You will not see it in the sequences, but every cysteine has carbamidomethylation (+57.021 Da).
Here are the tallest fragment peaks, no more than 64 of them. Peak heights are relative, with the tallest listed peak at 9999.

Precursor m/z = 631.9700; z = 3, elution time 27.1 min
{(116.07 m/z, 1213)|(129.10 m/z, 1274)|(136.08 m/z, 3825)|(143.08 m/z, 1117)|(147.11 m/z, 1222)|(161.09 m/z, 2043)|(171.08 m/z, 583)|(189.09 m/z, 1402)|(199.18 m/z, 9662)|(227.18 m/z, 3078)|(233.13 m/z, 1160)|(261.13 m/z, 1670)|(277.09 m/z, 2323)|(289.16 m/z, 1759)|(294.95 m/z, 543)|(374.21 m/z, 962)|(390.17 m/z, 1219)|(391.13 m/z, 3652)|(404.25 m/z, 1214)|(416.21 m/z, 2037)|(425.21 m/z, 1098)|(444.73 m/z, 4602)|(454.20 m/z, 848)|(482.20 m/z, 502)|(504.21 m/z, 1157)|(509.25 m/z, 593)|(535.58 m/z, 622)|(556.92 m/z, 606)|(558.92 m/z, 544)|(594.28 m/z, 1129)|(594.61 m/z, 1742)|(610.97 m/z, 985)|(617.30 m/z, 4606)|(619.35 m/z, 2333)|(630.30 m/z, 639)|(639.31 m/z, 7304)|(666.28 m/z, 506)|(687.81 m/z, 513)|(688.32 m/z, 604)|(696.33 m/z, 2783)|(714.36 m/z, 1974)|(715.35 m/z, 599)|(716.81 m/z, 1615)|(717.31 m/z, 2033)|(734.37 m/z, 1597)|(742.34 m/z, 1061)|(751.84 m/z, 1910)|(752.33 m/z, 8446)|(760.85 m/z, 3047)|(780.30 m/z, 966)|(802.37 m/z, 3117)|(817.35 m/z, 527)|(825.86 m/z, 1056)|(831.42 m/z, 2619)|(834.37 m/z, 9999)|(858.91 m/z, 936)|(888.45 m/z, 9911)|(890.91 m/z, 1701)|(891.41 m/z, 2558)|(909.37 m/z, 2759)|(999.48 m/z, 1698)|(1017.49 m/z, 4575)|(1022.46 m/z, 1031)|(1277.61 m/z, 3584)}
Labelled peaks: y(1)-H2O+ at 129.10, Imm-Y at 136.08, y(1)+ at 147.11, a(2)+ at 199.18, b(2)+ at 227.18, internal LM[Oxidation] at 261.13, internal M[Oxidation]E at 277.09, b(3)+ at 374.21, internal LM[Oxidation]E at 390.17, internal M[Oxidation]EN at 391.13, y(3)+ at 404.25, y(7)++ at 416.21, y(8)++ at 444.73, internal LM[Oxidation]EN at 504.21, y(9)++ at 509.25, y(15)+++ at 594.28, y(15)+++ isotope at 594.61, b(5)+ at 617.30, y(5)+ at 619.35, y(11)-H2O++ at 630.30, y(11)++ at 639.31, y(12)-NH3++ at 687.81, y(12)++ at 696.33, b(6)+ at 714.36, y(6)+ at 734.37, y(13)-H2O++ at 751.84, y(13)-NH3++ at 752.33, y(13)++ at 760.85, y(14)-CH4SO++ at 802.37, y(14)-NH3++ at 825.86, y(7)+ at 831.42, y(14)++ at 834.37, y(15)-CH4SO++ at 858.91, y(8)+ at 888.45, y(15)++ at 890.91, y(15)++ isotope at 891.41, y(9)-H2O+ at 999.48, y(9)+ at 1017.49, y(11)+ at 1277.61
Plausible peptides:
1. LLM[Oxidation]ENPYEGPDSQKEK 99%
Modifications: oxidation on M3; Elemental formula: C81H128N20O30S; Theoretical neutral mass: 1892.8826 Da; Precursor error: +2.9 ppm; Bond coverage: 13 of 15; Organism: Homo sapiens; Observed mass: 1892.888 Da

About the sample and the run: The material is from Homo sapiens. Digestion was done with trypsin. The fragmentation method was HCD.